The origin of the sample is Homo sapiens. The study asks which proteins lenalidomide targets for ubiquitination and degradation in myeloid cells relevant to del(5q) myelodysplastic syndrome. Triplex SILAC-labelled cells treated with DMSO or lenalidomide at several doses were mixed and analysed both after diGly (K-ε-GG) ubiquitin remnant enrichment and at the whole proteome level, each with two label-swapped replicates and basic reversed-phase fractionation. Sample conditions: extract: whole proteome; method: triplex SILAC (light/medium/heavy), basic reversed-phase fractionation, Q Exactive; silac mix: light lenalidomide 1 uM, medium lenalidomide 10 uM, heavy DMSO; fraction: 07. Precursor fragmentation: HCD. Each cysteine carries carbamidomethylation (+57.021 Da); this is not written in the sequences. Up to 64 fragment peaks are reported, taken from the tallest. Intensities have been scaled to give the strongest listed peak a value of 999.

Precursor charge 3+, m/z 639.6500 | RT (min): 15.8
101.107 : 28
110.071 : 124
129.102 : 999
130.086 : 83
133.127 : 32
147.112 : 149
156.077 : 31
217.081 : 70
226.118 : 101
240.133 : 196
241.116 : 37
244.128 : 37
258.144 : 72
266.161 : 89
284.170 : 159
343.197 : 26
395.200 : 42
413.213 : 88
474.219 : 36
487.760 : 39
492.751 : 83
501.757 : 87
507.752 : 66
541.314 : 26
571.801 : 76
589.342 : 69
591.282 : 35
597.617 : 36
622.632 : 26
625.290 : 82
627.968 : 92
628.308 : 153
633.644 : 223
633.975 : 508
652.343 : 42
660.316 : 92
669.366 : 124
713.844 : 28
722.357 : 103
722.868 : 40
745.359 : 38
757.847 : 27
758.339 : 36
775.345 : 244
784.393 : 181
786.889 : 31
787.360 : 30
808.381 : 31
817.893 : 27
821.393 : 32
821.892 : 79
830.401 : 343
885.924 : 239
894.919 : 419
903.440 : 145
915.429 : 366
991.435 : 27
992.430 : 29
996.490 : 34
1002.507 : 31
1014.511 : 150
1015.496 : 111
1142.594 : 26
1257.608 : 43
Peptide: KESESVDKVMDQKEHK
Confidence: 99%
Competing matches: none
Theoretical neutral mass: 1915.9309 Da; Error: -1.4 ppm; Share of listed intensity explained: 85%; Protein: Heterogeneous nuclear ribonucleoprotein D0 (HNRNPD, Q14103); Protein positions: 146-161
Assignments:
m/z 101.107: a1
m/z 110.071: immonium H
m/z 129.102: y1-H2O
m/z 130.086: y1-NH3
m/z 147.112: y1
m/z 217.081: internal ES
m/z 240.133: b2-H2O
m/z 241.116: b2-NH3
m/z 244.128: internal DK
m/z 258.144: b2
m/z 266.161: y2-H2O
m/z 284.170: y2
m/z 343.197: internal VDK
m/z 395.200: y3-H2O
m/z 413.213: y3
m/z 474.219: b4
m/z 492.751: b9-H2O 2+
m/z 501.757: b9 2+
m/z 507.752: y8 2+
m/z 541.314: y4
m/z 571.801: y9 2+
m/z 633.644: prec-H2O 3+
m/z 633.975: prec-NH3 3+
m/z 652.343: y5-NH3
m/z 660.316: b6
m/z 669.366: y5
m/z 713.844: y12-NH3 2+
m/z 722.357: y12 2+
m/z 775.345: b7
m/z 784.393: y6
m/z 786.889: y13 2+
m/z 808.381: b14-H2O 2+
m/z 821.393: y14-H2O 2+
m/z 821.892: y14-NH3 2+
m/z 830.401: y14 2+
m/z 885.924: b15 2+
m/z 894.919: y15 2+
m/z 903.440: b8
m/z 915.429: y7
m/z 996.490: y8-H2O
m/z 1002.507: b9
m/z 1014.511: y8
m/z 1142.594: y9